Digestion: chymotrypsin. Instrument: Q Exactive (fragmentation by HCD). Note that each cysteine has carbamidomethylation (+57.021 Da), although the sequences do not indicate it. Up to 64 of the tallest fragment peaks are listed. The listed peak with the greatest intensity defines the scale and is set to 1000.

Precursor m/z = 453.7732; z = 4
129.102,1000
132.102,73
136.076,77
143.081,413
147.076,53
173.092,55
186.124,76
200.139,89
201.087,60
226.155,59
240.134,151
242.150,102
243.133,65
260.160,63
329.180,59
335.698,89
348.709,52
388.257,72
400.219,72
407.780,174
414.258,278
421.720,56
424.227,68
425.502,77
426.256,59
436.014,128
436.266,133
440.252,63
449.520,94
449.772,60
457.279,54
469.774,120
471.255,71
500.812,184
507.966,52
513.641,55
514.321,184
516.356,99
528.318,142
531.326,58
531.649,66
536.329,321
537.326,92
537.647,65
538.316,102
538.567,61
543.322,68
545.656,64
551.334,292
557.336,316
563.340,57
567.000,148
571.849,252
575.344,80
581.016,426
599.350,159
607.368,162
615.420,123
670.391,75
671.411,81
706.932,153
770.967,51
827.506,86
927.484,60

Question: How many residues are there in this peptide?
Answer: 18 residues long.

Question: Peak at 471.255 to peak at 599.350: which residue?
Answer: It works out to 128.095, which fits lysine (K) (residue mass 128.095).

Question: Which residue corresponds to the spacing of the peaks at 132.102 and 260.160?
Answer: A gap of 128.058 fits glutamine (Q), residue mass 128.059.

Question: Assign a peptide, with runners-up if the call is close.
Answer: AAEKAKAAAGEAKVKKQL (very strong, 99%)

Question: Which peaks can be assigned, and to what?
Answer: y17(3+) (581.016), b2 (143.081), y10(2+) (536.329), y16(3+) (557.336), y11(2+) (571.849), y9(2+) (500.812), y15(3+) (514.321), y7(2+) (407.780), y12(2+) (607.368), b6 (599.350), y14(2+) (706.932), y17(4+) M+1 (436.266), y17(4+) (436.014), y5 (615.420), y2-H2O (242.150), y4 (516.356), precursor-NH3(4+) (449.520), KA internal (200.139), b7(2+) (335.698), y13(2+) (671.411), b7 (670.391), y1 (132.102), b4 (400.219), y3 (388.257), b5 (471.255), y2-NH3 (243.133), y2 (260.160), AE internal (201.087), precursor-NH3(4+) M+1 (449.772), AEK internal (329.180), y11-NH3(2+) (563.340), AE-CO internal (173.092), EKAK internal (457.279)